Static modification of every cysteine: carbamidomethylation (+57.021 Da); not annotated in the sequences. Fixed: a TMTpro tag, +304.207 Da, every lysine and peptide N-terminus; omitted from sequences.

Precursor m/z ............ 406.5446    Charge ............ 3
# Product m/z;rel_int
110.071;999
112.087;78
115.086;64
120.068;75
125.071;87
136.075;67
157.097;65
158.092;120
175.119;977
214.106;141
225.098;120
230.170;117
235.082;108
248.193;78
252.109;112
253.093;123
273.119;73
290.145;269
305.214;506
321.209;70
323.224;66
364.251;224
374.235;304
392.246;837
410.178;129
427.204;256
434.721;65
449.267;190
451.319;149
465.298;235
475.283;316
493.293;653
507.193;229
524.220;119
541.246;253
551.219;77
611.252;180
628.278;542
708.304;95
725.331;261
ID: STPSNHDR 99%
Precursor error: -0.1 ppm; Intensity explained: 82%; Bond coverage: 7 of 7; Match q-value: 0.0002; Protein: Partitioning defective 3 homolog (Pard3, Q99NH2); Residues: 1140-1147; Protein's organism: Mus musculus; Stretches of unproven order: none
Annotated peaks: 110.071 immonium H; 112.087 immonium R-NH3; 158.092 y1-NH3; 175.119 y1; 214.106 y3++; 225.098 int. HD-CO; 252.109 int. NH; 253.093 int. HD; 273.119 y2-NH3; 290.145 y2; 305.214 cleaved tag; 364.251 a1; 392.246 b1; 410.178 y3-NH3; 427.204 y3; 465.298 a2; 475.283 b2-H2O; 493.293 b2; 524.220 y4-NH3; 541.246 y4; 551.219 int. PSNHD; 611.252 y5-NH3; 628.278 y5; 708.304 y6-NH3; 725.331 y6

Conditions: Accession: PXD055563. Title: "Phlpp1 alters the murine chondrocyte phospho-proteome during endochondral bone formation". The origin of the sample is Mus musculus. Digestion of the proteins employed trypsin. Acquired on Orbitrap Fusion Lumos.